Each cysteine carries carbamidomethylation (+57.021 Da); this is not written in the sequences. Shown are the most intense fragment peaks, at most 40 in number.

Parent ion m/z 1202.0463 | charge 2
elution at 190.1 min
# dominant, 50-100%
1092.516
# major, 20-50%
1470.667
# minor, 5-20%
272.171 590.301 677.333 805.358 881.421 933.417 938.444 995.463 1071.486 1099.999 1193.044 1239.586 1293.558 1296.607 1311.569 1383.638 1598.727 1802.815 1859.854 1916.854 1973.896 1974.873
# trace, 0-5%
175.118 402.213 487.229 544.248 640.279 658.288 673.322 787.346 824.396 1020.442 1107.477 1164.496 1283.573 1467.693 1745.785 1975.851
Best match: FGGPAGGGGFQSSGFPGGGFSGGGFPR
How sure: 0.99
Modifications: none | Share of listed intensity explained: 91% | Neutral mass: 2402.078 Da
Assigned peaks: 175.118 (y1); 272.171 (y2); 590.301 (y6); 677.333 (y7); 824.396 (y8); 881.421 (y9); 938.444 (y10); 995.463 (y11); 1092.516 (y12); 1239.586 (y13); 1296.607 (y14); 1383.638 (y15); 1470.667 (y16); 1598.727 (y17); 1745.785 (y18); 1802.815 (y19); 1916.854 (y21); 1071.486 (y24++); 1099.999 (y25++); 487.229 (b6); 544.248 (b7); 658.288 (b9); 805.358 (b10); 933.417 (b11); 1020.442 (b12); 1107.477 (b13); 1164.496 (b14); 1311.569 (b15); 402.213 (y3-NH3); 640.279 (b9-H2O); 787.346 (b10-H2O); 1293.558 (b15-H2O); 1283.573 (a15); 1193.044 (p-H2O++)

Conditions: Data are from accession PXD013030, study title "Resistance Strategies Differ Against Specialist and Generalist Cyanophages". Recorded for this sample: organism: Synechococcus; treatment: cyanophage infection. Proteolysis was carried out with trypsin. Setup: Q Exactive, HCD.